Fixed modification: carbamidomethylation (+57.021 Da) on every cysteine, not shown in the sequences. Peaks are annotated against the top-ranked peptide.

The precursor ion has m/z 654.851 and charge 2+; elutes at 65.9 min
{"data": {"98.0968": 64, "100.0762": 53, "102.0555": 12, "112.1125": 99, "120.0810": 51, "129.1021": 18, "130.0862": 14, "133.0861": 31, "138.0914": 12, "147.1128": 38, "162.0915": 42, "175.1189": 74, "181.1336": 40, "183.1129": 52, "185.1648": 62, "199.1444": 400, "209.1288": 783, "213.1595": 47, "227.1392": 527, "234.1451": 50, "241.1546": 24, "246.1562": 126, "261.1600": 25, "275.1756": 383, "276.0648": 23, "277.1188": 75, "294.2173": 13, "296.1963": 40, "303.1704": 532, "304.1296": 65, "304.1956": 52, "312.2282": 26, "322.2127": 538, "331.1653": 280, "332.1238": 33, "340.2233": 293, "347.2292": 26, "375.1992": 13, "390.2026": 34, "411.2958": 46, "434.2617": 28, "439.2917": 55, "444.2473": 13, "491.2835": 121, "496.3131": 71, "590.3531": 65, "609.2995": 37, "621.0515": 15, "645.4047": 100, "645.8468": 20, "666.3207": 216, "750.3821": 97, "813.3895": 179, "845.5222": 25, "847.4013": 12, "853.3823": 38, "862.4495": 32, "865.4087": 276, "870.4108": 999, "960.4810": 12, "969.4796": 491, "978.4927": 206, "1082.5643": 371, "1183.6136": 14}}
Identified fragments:
* 175.1189 = y1 +R
* 246.1562 = y2 +A
* 375.1992 = y3 +E
* 609.2995 = y5 +SF
* 666.3207 = y6 +G
* 813.3895 = y7 +F
* 870.4108 = y8 +G
* 969.4796 = y9 +V
* 1082.5643 = y10 +L
* 1183.6136 = y11 +T
* 227.1392 = b2 +[Delta:H(2)C(2)]-VT
* 340.2233 = b3 +L
* 439.2917 = b4 +V
* 496.3131 = b5 +G
* 853.3823 = y8-NH3
* 209.1288 = b2-H2O
* 322.2127 = b3-H2O
* 98.0968 = a1
* 199.1444 = a2
* 312.2282 = a3
* 411.2958 = a4
* 645.8468 = parent-H2O++
* 185.1648 = LV-CO internal
* 213.1595 = LV internal
* 277.1188 = FE internal
* 102.0555 = imm E
* 120.0810 = imm F
Putative IDs:
* [Delta:H(2)C(2)]-VTLVGFGSFEAR (confidence 85%)
* another sequence or form (confidence 15%)
Modifications: an acetaldehyde adduct on the N-terminus
Theoretical neutral mass: 1307.6874 Da
Explained intensity: 65%
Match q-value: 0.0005
Species: Synechocystis sp.

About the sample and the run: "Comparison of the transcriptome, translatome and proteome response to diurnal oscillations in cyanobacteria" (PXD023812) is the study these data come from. The sample material stems from Synechocystis sp. PCC 6803 substr. GT-I. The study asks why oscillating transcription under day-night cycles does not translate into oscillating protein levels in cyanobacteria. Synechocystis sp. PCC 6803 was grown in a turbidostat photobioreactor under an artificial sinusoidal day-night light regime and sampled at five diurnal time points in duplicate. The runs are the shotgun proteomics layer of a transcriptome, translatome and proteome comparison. Sample details: strain: PCC 6803 substrain GT-I; material: cells; medium: BG-11; setting: turbidostat photobioreactor, artificial day-night light regime, 7% CO2. Digested with trypsin. Mass spectrometer: Q Exactive HF. Fragmentation method: HCD.